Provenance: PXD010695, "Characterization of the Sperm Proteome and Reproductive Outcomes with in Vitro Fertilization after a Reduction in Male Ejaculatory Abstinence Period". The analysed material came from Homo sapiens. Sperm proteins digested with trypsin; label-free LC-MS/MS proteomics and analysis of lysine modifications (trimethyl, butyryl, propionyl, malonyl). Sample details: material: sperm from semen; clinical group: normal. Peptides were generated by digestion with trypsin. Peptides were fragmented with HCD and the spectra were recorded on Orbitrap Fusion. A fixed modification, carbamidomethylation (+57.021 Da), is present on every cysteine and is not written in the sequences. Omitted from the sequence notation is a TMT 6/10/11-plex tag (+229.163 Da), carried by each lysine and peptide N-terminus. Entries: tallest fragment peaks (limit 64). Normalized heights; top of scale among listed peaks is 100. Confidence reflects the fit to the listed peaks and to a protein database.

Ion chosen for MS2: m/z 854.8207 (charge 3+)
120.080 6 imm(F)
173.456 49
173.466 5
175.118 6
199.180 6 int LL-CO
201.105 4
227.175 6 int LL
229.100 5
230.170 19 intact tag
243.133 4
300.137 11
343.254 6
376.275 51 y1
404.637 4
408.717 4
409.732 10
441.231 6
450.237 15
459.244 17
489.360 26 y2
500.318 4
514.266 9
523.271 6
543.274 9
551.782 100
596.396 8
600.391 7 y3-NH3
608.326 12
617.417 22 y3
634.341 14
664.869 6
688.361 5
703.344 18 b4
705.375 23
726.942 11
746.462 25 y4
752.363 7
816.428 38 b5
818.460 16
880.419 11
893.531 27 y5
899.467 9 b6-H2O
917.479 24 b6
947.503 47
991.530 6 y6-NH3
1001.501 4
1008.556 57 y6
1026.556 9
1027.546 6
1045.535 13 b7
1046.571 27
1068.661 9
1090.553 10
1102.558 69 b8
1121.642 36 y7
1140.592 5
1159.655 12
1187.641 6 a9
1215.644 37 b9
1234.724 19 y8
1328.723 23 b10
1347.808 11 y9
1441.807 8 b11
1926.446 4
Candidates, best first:
- TQEDLTQGLLLIDFEQLK	0.99
Modifications: only the fixed ones
Elemental formula: C110[13C]8H194N24[15N]2O36
Bond coverage: 14 of 17
Organism: Homo sapiens
Order taken from the database: T1-D4